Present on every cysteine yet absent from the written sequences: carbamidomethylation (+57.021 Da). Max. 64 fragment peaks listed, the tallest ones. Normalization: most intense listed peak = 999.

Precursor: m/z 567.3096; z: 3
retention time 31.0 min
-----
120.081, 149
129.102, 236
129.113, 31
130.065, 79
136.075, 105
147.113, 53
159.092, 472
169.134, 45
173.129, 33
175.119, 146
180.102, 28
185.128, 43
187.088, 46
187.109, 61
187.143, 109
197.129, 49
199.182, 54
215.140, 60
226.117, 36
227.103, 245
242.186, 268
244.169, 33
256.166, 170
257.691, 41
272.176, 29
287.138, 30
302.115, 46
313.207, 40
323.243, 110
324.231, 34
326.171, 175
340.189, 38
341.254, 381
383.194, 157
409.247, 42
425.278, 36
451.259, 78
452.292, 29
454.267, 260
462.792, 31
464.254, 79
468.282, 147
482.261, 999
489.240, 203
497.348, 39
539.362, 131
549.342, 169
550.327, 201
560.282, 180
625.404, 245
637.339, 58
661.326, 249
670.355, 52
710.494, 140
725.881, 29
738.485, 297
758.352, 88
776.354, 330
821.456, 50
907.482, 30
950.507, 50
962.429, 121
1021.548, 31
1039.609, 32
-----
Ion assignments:
175.119,y1
489.240,y4
560.282,y5
661.326,y6
776.354,y7
962.429,y8
497.348,b4
625.404,b5
313.207,b5 2+
738.485,b6
462.792,b7 2+
1039.609,b8
287.138,y2-NH3
758.352,y7-H2O
120.081,b2-NH3 2+
129.113,a1
341.254,int. VKL
159.092,W immonium
Best match: RVKLQIWDTAGQER, probability 0.90
Modifications: none
Share of listed intensity explained: 38%
Bonds covered: 8 of 13
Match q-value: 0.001
Order not fixed by the main ion series: R1-L4, G11-E13

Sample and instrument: The sample originates from Homo sapiens. Conditions of this sample: strain: A431; treatment: BH3-mimetic cocktail (ABT-737 plus S63845); dose: 2.5 µM ABT-737, 0.5 µM S63845. Proteins were digested with trypsin. Fragment spectra were generated by HCD and measured on Orbitrap Eclipse.